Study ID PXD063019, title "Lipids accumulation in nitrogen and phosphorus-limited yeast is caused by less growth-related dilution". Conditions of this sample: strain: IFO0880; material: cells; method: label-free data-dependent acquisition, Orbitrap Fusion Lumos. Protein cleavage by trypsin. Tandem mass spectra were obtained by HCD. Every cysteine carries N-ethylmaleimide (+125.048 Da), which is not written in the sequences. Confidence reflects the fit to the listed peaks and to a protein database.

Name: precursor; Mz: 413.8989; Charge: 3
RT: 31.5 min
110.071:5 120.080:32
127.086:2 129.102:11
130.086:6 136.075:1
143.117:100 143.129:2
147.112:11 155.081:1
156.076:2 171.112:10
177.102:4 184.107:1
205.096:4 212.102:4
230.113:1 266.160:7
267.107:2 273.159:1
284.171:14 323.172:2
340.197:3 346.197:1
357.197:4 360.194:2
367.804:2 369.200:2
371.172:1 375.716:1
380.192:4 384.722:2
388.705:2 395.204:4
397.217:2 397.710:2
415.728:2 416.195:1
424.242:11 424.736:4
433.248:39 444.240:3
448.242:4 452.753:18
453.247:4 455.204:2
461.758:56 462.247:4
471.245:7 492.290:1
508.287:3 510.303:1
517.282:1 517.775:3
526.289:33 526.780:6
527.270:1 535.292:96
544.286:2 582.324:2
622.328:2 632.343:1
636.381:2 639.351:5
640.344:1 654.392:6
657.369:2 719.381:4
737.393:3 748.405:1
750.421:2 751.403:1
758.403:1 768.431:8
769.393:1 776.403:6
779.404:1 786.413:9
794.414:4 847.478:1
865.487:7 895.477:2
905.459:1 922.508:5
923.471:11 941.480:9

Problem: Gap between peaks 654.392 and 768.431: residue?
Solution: The distance between the peaks is 114.039, which fits the residue mass of asparagine (N), 114.043.

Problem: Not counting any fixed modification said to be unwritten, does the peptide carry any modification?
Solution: No modification to report.

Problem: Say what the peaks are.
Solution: 110.071 Imm-H; 120.080 Imm-F; 127.086 int. GP-CO; 129.102 y1-H2O; 130.086 y1-NH3; 143.117 a2; 147.112 y1; 155.081 int. GP; 171.112 b2; 177.102 int. FG-CO; 184.107 int. PN-CO; 205.096 int. FG; 212.102 int. PN; 266.160 y2-H2O; 267.107 int. EH; 284.171 y2; 340.197 int. PNK; 357.197 y9^3+; 375.716 y6-H2O^2+; 380.192 int. LEH; 384.722 y6^2+; 395.204 y3-H2O; 397.217 int. GPNK; 416.195 int. FGPN; 424.242 y7-H2O^2+; 424.736 y7-NH3^2+; 433.248 y7^2+; 452.753 y8-H2O^2+; 453.247 y8-NH3^2+; 461.758 y8^2+; 508.287 y4-H2O; 526.780 y9-NH3^2+; 535.292 y9^2+; 582.324 int. PNKLE; 636.381 y5-H2O; 654.392 y5; 719.381 int. PNKLEH; 750.421 y6-H2O; 751.403 y6-NH3; 768.431 y6; 847.478 y7-H2O; 865.487 y7; 922.508 y8

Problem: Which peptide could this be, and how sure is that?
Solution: GIFGPNKLEHK [0.99]